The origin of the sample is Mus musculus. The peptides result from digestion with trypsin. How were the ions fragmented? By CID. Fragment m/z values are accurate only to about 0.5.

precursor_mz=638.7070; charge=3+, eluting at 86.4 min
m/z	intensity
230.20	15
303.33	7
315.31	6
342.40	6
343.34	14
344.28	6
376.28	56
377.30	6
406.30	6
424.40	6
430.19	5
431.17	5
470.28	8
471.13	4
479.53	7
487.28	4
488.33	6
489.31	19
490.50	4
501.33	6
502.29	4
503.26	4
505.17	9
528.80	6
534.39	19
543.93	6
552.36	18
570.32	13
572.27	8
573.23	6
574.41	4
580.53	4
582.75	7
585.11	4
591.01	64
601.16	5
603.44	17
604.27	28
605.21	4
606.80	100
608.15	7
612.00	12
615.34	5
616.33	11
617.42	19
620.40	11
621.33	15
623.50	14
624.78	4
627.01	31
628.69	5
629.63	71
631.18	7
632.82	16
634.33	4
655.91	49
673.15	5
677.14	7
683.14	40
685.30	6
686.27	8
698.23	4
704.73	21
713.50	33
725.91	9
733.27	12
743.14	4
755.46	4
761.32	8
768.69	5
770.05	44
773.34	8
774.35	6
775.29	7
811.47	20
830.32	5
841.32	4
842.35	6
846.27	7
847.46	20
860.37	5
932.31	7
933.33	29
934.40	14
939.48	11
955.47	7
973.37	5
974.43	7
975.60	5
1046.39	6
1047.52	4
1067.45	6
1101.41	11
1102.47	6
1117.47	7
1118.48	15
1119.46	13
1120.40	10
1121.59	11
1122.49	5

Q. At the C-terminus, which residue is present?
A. Lysine (K).

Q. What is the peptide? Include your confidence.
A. [TMT6plex]-IQVLQQQNEDLK[TMT6plex]
Confidence in the match: high

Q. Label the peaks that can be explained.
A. 315.31 = a1, 343.34 = b1, 376.28 = y1, 377.30 = y1+i, 470.28 = b6(2+), 488.33 = y6(2+), 489.31 = y2, 490.50 = y2+i, 534.39 = b7(2+), 552.36 = b3-H2O or y7(2+), 570.32 = b3, 591.01 = b8(2+), 604.27 = y3, 605.21 = y3+i, 616.33 = y8(2+), 632.82 = precursor-H2O(3+), 655.91 = b9(2+), 713.50 = b10(2+), 733.27 = y4, 770.05 = b11(2+), 811.47 = b5, 847.46 = y5, 939.48 = b6

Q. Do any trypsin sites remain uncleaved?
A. The peptide contains none.

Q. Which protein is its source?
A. Microtubule-associated tumor suppressor candidate 2 homolog (Mtus2, Q3UHD3), residues 1261 to 1272.

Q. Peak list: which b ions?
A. b1, b3, b5, b6, b7, b8, b9, b10 and b11.

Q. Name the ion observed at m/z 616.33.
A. At m/z 616.33 the ion is y8(2+), which denotes the last 8 residues (QQQNEDLK), charge 2+.